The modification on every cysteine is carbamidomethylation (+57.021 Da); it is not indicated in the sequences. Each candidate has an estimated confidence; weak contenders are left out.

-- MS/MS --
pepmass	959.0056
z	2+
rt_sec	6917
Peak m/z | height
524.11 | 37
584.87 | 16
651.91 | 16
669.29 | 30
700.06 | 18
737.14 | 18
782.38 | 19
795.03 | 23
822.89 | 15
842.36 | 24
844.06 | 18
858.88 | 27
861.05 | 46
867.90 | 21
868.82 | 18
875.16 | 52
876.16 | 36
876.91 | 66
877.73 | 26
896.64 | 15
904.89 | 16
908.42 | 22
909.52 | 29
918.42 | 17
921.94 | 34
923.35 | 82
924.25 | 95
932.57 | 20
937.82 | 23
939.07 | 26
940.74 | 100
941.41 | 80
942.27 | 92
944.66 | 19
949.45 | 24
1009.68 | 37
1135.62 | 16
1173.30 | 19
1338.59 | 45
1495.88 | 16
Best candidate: [Acetyl]-ALLTDLLNLDLTDSTEK [90%]
Mods: acetylation on the N-terminus | Chemical formula: C83H141N19O32 | Matched intensity: 14% | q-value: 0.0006 | Stretches of unproven order: A1-L6, D10-T12, D13-K17
Fragment annotation: b(6) = 669.29, b(7) = 782.38, b(8) = 896.64, y(8) = 908.42, b(9) = 1009.68, y(10) = 1135.62, b(12) = 1338.59

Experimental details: Enzyme: trypsin. Ion dissociation was performed by CID. Fragment m/z values are accurate only to about 0.5.